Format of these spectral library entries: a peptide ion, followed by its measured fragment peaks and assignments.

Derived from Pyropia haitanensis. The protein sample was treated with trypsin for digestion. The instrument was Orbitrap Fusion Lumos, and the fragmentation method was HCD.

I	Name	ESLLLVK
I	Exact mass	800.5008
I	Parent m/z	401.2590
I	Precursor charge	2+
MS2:
147.112 100.0 <y1>; 246.181 97.0 <y2>;
359.266 78.6 <y3>; 472.351 68.0 <y4>;
227.175 45.5 <internal LL>; 418.997 38.3;
130.086 35.3 <y1-NH3>; 129.102 31.8 <y1-H2O>;
199.181 30.7 <internal LL-CO>; 185.165 24.6 <internal LV-CO>;
173.128 19.8 <internal SL-CO>; 171.076 18.9;
199.071 17.9 <b2-H2O>; 178.234 17.2;
397.248 15.3; 585.435 15.2 <y5>;
201.123 13.7 <internal SL>; 102.054 13.1 <a1>;
126.054 12.5; 672.466 12.2 <y6>;
704.378 12.0; 425.237 11.7 <b4-H2O>;
189.088 11.6 <a2>; 228.172 11.5 <y2-H2O>;
262.141 11.4; 314.206 11.3 <internal SLL>;
312.157 11.1 <b3-H2O>; 373.171 8.9;
213.160 8.7 <internal LV>; 340.258 8.5 <internal LLL>;
175.118 8.4; 217.084 7.6 <b2>;
266.152 6.9; 294.149 6.3;
185.092 6.2; 586.451 6.0;
391.187 5.4; 504.263 5.3;
673.481 4.9; 246.125 4.8
Reliability: 0.99

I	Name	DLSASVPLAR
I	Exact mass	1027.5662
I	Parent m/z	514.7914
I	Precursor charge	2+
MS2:
201.124 100.0 <a2>; 800.466 91.6 <y8>;
642.398 59.8 <y6>; 456.293 47.7 <y4>;
713.434 39.1 <y7>; 178.241 35.6;
298.141 26.6 <b3-H2O>; 229.119 26.0 <b2>;
786.451 21.9; 143.118 21.9;
529.345 19.6; 407.204 16.7;
343.167 16.5; 175.118 15.9 <y1>;
857.492 14.9; 242.150 14.5;
171.114 13.7; 643.388 13.6;
178.204 13.3; 715.427 13.3;
644.374 12.7; 716.413 12.7;
439.271 12.5 <y4-NH3>; 555.354 12.3 <y5>;
136.075 11.8; 486.271 11.7;
316.147 10.6 <b3>; 201.086 10.6;
159.077 8.9 <internal SA>; 385.211 8.1;
157.135 8.0 <internal LA-CO>; 303.181 7.8;
202.124 7.7; 246.155 7.5 <y2>;
499.250 7.5; 185.127 7.1 <internal LA>;
245.130 6.9; 129.054 6.1;
137.827 6.0; 147.868 5.9
Reliability: 0.99

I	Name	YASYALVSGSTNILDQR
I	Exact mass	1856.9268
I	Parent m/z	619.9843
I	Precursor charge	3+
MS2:
303.178 100.0 <y2>; 531.290 79.2 <y4>;
1090.546 52.8 <y10>; 418.206 38.5 <y3>;
758.415 37.0 <y6>; 322.140 35.6 <b3>;
207.112 34.5 <a2>; 644.373 32.5 <y5>;
1003.514 28.4 <y9>; 235.107 24.9 <b2>;
859.465 19.6 <y7>; 667.863 15.1;
1073.526 14.8 <y10-NH3>; 669.322 14.5 <b6>;
1054.532 14.0; 784.325 13.9;
1028.555 13.8; 651.316 13.5 <b6-H2O>;
178.229 12.6; 183.149 12.5;
946.495 12.4 <y8>; 393.177 12.3 <internal ASYA>;
1027.548 12.0; 556.245 11.9 <b5>;
304.127 11.2 <b3-H2O>; 1189.617 11.2 <y11>;
417.214 11.1; 1072.526 10.0 <y10-H2O>;
506.262 9.8; 1055.521 9.6;
223.108 9.6 <internal SY-CO>; 435.223 9.5 <internal SYAL>;
768.392 9.2 <b7>; 175.118 9.0 <y1>;
967.502 8.9; 775.810 8.5;
312.177 8.4; 226.120 8.4;
580.282 8.3; 251.103 8.1 <internal SY>
Reliability: 0.99